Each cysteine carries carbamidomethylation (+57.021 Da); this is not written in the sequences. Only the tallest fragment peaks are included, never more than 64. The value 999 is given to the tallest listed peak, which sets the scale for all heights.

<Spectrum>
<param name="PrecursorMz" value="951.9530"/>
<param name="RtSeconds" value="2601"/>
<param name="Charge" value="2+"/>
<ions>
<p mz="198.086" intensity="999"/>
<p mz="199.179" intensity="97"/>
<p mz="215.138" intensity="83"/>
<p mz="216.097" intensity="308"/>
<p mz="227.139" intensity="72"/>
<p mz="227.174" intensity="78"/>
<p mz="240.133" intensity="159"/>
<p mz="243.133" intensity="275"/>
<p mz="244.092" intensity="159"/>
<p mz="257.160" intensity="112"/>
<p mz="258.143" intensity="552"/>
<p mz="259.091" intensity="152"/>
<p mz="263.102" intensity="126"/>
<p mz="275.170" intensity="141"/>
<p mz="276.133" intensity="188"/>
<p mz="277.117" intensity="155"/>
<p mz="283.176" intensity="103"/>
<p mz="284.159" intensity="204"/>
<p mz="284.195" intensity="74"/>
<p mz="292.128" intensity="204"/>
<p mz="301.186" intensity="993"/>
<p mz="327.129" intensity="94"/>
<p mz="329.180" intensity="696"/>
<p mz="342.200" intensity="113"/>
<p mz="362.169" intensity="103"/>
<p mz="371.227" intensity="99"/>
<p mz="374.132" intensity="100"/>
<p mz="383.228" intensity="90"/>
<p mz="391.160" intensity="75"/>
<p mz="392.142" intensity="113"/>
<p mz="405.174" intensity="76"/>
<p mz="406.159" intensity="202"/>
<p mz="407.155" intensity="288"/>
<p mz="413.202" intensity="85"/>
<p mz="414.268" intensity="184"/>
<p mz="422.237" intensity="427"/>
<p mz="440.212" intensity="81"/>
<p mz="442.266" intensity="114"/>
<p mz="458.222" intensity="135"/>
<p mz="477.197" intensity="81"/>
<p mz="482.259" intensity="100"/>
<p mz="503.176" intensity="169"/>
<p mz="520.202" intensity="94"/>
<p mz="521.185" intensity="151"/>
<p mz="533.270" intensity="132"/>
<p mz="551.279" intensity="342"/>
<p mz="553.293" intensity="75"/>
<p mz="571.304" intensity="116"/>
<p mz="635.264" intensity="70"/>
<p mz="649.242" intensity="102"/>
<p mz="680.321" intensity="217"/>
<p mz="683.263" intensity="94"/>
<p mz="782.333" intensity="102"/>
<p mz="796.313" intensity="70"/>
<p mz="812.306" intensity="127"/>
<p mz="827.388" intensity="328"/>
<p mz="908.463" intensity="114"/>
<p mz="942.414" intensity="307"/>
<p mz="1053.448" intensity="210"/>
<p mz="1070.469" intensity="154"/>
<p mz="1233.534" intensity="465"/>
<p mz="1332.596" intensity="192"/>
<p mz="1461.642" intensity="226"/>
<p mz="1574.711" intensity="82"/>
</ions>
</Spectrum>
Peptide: ASGLIEVYQDFEEFQK (99%)
Modifications: none | Theoretical neutral mass: 1901.9047 Da | Mass error: -7.0 ppm | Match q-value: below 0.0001 | Order not fixed by the main ion series: A1-G3, Q15-K16
Fragment annotation: y2 = 275.170, y3 = 422.237, y4 = 551.279, y5 = 680.321, y6 = 827.388, y7 = 942.414, y8 = 1070.469, y9 = 1233.534, y10 = 1332.596, y11 = 1461.642, b3 = 216.097, b4 = 329.180, b5 = 442.266, b6 = 571.304, y2-H2O = 257.160, y2-NH3 = 258.143, y4-H2O = 533.270, y8-NH3 = 1053.448, b3-H2O = 198.086, b6-H2O = 553.293, a4 = 301.186, a5 = 414.268, int LI-CO = 199.179, int IE-CO = 215.138, int LI = 227.174, int IE = 243.133, int QD = 244.092, int EE = 259.091, int DF = 263.102, int FQ = 276.133, int FE = 277.117, int GLI = 284.195, int YQ = 292.128, int IEV = 342.200, int SGLI = 371.227, int DFE-H2O = 374.132, int QDF = 391.160, int DFE = 392.142, int EFQ = 405.174, int FEE = 406.159, int YQD = 407.155, int QDFE = 520.202, int DFEE = 521.185

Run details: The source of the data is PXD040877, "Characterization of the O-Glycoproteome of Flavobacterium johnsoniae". Sample species: Flavobacterium johnsoniae UW101. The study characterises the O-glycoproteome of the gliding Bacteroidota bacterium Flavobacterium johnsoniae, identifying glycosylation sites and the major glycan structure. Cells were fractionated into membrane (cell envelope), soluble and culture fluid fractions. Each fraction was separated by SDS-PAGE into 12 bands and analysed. For digestion, trypsin was used. Analysis was carried out on Orbitrap Fusion Lumos.